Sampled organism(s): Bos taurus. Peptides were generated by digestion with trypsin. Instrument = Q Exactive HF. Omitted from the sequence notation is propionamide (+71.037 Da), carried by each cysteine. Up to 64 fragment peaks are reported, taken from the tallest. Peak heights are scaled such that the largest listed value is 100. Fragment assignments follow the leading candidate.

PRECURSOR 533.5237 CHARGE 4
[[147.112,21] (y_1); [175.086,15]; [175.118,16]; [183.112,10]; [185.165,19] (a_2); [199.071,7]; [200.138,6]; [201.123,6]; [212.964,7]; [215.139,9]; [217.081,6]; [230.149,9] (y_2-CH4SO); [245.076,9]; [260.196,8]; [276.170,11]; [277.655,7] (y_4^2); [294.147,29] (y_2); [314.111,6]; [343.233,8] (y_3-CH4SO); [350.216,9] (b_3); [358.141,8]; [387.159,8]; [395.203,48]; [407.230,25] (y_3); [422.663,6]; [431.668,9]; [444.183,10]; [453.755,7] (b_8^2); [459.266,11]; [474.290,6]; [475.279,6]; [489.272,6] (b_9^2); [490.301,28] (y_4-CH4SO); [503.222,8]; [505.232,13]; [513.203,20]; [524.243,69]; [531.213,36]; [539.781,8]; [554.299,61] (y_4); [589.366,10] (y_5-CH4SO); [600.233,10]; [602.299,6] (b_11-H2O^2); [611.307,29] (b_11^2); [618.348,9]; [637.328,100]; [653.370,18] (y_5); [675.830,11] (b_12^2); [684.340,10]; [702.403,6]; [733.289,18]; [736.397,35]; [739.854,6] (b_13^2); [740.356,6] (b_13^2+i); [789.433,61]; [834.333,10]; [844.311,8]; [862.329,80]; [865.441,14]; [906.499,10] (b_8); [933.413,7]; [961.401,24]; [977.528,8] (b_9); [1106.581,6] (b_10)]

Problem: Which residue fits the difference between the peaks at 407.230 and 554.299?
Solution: The gap amounts to 147.069; the matching residue is phenylalanine (F) at residue mass 147.068.

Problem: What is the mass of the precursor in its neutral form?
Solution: The calculation (m/z − 1.00728) × 4 returns 2130.066 Da.

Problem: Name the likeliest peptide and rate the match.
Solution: LVHDKELAAEDEQVFLM(ox)K
Assignment confidence: very strong